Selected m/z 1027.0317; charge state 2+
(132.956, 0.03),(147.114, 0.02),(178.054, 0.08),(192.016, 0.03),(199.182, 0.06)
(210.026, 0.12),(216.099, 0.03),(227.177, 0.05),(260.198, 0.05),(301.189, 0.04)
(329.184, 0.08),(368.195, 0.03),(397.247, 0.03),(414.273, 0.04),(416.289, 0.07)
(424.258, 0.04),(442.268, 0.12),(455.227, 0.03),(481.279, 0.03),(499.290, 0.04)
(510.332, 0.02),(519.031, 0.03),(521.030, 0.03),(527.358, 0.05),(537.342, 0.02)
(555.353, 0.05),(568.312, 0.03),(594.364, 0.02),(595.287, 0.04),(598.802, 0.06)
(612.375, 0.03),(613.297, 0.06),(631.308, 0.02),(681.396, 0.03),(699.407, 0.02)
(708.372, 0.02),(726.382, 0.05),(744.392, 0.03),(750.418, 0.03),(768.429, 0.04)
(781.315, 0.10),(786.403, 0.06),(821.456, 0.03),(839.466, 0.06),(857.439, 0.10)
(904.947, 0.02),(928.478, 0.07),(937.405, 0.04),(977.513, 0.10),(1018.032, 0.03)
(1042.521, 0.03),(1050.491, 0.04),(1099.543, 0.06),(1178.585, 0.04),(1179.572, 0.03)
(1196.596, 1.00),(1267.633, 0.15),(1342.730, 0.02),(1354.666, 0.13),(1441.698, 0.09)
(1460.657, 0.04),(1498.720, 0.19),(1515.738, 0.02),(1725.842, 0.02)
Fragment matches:
| m/z | ion |
|---|---|
| 147.114 | y1 |
| 260.198 | y2 |
| 416.289 | y4 |
| 786.403 | y8 |
| 857.439 | y9 |
| 928.478 | y10 |
| 1042.521 | y11 |
| 1099.543 | y12 |
| 1196.596 | y13 |
| 598.802 | y13^2 |
| 1267.633 | y14 |
| 1354.666 | y15 |
| 1441.698 | y16 |
| 1498.720 | y17 |
| 1725.842 | y20 |
| 227.177 | b2 |
| 442.268 | b5 |
| 555.353 | b6 |
| 612.375 | b7 |
| 699.407 | b8 |
| 1178.585 | y13-H2O |
| 1179.572 | y13-NH3 |
| 904.947 | y21-H2O^2 |
| 424.258 | b5-H2O |
| 537.342 | b6-H2O |
| 594.364 | b7-H2O |
| 681.396 | b8-H2O |
| 768.429 | b9-H2O |
| 839.466 | b10-H2O |
| 199.182 | a2 |
| 414.273 | a5 |
| 527.358 | a6 |
| 1018.032 | precursor-H2O^2 |
| 216.099 | int TGG |
| 329.184 | int ITGG |
Possible peptides: {"LITGGLGSSAPGNAAN(-nh3)GTDGVLK": "70%"}
Observed mass: 2052.049 Da

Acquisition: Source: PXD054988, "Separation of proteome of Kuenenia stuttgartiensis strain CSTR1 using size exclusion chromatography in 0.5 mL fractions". The biological source of the sample is Candidatus Kuenenia stuttgartensis. Sample details: run type: fraction series; strain: CSTR1; material: cell extract; extract: size exclusion fraction F3 (0.5 mL); fraction: F3. Enzymatic digestion was performed using trypsin. The peptide ions were fragmented by HCD; the mass spectrometer was Orbitrap Fusion.